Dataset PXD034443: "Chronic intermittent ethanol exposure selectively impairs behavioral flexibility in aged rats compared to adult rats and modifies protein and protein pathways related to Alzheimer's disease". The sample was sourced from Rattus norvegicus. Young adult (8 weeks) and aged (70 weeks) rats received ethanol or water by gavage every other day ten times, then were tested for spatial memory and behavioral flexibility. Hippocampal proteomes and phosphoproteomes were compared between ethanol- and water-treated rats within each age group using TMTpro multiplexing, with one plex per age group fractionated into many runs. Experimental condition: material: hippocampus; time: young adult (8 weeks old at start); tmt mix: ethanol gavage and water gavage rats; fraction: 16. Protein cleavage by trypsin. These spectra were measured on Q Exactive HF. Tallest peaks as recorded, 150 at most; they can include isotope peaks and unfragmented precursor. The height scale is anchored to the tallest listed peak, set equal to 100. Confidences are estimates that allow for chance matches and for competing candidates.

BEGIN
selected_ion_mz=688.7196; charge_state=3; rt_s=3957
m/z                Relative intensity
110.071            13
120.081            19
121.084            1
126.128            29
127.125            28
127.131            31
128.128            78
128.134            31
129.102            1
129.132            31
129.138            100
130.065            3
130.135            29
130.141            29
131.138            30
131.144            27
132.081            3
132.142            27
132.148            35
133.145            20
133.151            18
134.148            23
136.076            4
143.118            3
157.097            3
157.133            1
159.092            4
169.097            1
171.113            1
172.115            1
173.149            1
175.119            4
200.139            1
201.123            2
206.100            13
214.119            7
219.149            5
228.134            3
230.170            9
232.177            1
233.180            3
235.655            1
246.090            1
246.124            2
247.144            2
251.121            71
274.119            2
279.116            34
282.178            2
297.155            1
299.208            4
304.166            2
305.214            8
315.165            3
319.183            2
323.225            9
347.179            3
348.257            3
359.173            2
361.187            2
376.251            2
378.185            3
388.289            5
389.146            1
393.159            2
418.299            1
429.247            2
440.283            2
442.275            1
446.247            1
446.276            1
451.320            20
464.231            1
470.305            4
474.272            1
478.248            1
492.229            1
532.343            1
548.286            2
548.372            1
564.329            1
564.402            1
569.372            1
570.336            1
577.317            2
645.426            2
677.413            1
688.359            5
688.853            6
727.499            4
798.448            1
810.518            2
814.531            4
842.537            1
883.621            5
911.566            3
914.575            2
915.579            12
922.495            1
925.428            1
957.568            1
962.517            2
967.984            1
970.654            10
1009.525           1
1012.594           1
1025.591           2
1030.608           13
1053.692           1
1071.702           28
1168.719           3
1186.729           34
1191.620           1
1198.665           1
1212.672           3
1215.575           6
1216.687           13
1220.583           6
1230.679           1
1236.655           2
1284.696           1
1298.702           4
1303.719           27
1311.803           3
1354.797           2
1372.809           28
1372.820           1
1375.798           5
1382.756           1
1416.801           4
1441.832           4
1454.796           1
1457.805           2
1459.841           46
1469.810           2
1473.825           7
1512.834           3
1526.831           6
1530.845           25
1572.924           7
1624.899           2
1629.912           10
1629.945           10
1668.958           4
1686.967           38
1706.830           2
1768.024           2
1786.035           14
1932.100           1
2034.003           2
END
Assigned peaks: [(451.32, "y1"), (883.62, "y2"), (970.65, "y3"), (1071.70, "y4"), (1186.73, "y5"), (1372.81, "y6"), (1459.84, "y7"), (1572.92, "y8"), (1629.95, "y9"), (1686.97, "y10"), (1786.04, "y11"), (279.12, "b2"), (378.19, "b3"), (492.23, "b5"), (1053.69, "y4-H2O"), (1168.72, "y5-H2O"), (1354.80, "y6-H2O"), (1441.83, "y7-H2O"), (1668.96, "y10-H2O"), (1768.02, "y11-H2O"), (251.12, "a2"), (464.23, "a5"), (129.10, "internal VG-CO"), (143.12, "internal GL-CO"), (157.10, "internal VG"), (171.11, "internal GL"), (201.12, "internal LS"), (214.12, "internal VGG"), (219.15, "internal FV-CO"), (228.13, "internal GGL"), (246.12, "internal SW-CO"), (247.14, "internal FV"), (274.12, "internal SW"), (304.17, "internal FVG"), (315.17, "internal GGLS"), (361.19, "internal FVGG"), (389.15, "internal SWD"), (120.08, "F immonium"), (159.09, "W immonium"), (305.21, "whole tag"), (126.13, "reporter ion"), (127.13, "reporter ion"), (127.13, "reporter ion"), (128.13, "reporter ion"), (128.13, "reporter ion"), (129.13, "reporter ion"), (129.14, "reporter ion"), (130.14, "reporter ion"), (130.14, "reporter ion"), (131.14, "reporter ion"), (131.14, "reporter ion"), (132.14, "reporter ion"), (132.15, "reporter ion"), (133.15, "reporter ion"), (133.15, "reporter ion"), (134.15, "reporter ion"), (121.08, "F immonium+i")]
Best hit: MFVGGLSWDTSK(tmtpro)K(tmtpro)
Probability: 0.99
Modified residues: a TMTpro tag on K12 and a TMTpro tag on K13
Monoisotopic mass: 2063.1371 Da
Precursor error: -0.1 ppm
Cleavages seen: 11 of 12
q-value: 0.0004
Observed mass: 2063.137 Da
Order not fixed by the main ion series: M1-F2